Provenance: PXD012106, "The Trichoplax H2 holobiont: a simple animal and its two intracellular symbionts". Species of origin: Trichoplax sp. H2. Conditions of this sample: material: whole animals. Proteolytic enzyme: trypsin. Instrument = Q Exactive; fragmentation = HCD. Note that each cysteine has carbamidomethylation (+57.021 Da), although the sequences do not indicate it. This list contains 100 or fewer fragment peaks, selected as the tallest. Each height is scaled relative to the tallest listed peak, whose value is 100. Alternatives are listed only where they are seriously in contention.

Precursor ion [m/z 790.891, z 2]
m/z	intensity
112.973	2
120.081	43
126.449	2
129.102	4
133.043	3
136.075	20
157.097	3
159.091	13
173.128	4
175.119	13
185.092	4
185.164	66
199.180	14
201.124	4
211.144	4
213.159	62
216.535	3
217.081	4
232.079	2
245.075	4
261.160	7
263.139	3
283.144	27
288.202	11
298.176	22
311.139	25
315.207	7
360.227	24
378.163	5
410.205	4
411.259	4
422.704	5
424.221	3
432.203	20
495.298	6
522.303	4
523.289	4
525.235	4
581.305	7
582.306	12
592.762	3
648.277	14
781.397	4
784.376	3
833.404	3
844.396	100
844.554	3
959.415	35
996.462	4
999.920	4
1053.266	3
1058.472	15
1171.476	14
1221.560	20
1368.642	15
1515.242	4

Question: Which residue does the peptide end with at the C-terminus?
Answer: R, arginine.

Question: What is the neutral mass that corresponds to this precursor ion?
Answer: That works out to 1579.767 Da: (m/z − 1.00728) × 2.

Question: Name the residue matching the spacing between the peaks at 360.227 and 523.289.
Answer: The gap amounts to 163.062; the matching residue is tyrosine (Y) at residue mass 163.063.

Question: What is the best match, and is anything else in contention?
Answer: VLFYVDPVSEPCR [99%]

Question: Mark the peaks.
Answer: y1 at 175.119; y3 at 432.203; y5 at 648.277; y7 at 844.396; y7 2+ at 422.704; y8 at 959.415; y9 at 1058.472; y10 at 1221.560; y11 at 1368.642; b2 at 213.159; b3 at 360.227; b4 at 523.289; a2 at 185.164; a4 at 495.298; internal SE at 217.081; internal LF at 261.160; internal YV at 263.139; internal FY-CO at 283.144; internal FY at 311.139; internal YVD at 378.163; internal FYV at 410.205; internal LFY at 424.221; internal FYVD at 525.235; immonium F at 120.081; immonium C(cam) at 133.043; immonium Y at 136.075